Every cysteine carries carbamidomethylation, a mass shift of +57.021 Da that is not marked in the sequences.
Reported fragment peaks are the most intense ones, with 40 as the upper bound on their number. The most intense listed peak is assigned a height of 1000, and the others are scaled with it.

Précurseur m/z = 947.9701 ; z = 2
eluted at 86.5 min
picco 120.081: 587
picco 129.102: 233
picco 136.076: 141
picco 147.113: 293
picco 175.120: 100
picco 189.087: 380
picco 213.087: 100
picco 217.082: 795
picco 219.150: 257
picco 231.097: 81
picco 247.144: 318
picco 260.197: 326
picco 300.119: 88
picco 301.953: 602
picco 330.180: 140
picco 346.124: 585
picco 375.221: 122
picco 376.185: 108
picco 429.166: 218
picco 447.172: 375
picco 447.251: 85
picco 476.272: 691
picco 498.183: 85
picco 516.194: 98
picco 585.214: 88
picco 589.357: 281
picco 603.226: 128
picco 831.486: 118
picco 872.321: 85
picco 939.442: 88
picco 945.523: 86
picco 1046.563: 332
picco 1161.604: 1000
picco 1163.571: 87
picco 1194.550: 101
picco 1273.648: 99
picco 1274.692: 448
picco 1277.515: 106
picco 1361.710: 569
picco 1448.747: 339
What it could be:
* SEETSSIDTNELITDLK - 0.90
Modifications: none; Chemical formula: C78H131N19O35; Theoretical neutral mass: 1893.9055 Da; Precursor error: +10.6 ppm; Bonds covered: 14 of 16; Precursor neutral mass: 1893.926 Da; Termini: one end was not made by the enzyme; Stretches of unproven order: S1-E2, E11-L12
Annotation:
picco 120.081: 587 <none>
picco 129.102: 233 <y1-H2O>
picco 136.076: 141 <none>
picco 147.113: 293 <y1>
picco 175.120: 100 <none>
picco 189.087: 380 <a2>
picco 213.087: 100 <ET-H2O internal>
picco 217.082: 795 <b2>
picco 219.150: 257 <none>
picco 231.097: 81 <ET internal>
picco 247.144: 318 <none>
picco 260.197: 326 <y2>
picco 300.119: 88 <none>
picco 301.953: 602 <none>
picco 330.180: 140 <none>
picco 346.124: 585 <b3>
picco 375.221: 122 <y3>
picco 376.185: 108 <none>
picco 429.166: 218 <b4-H2O>
picco 447.172: 375 <b4>
picco 447.251: 85 <none>
picco 476.272: 691 <y4>
picco 498.183: 85 <none>
picco 516.194: 98 <b5-H2O>
picco 585.214: 88 <none>
picco 589.357: 281 <y5>
picco 603.226: 128 <b6-H2O>
picco 831.486: 118 <y7>
picco 872.321: 85 <none>
picco 939.442: 88 <p-NH3(2+)>
picco 945.523: 86 <y8>
picco 1046.563: 332 <y9>
picco 1161.604: 1000 <y10>
picco 1163.571: 87 <none>
picco 1194.550: 101 <none>
picco 1273.648: 99 <none>
picco 1274.692: 448 <y11>
picco 1277.515: 106 <none>
picco 1361.710: 569 <y12>
picco 1448.747: 339 <y13>

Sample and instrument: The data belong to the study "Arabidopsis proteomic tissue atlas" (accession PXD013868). Source species: Arabidopsis thaliana. The peptides result from digestion with trypsin. Data were collected with HCD fragmentation on Q Exactive HF.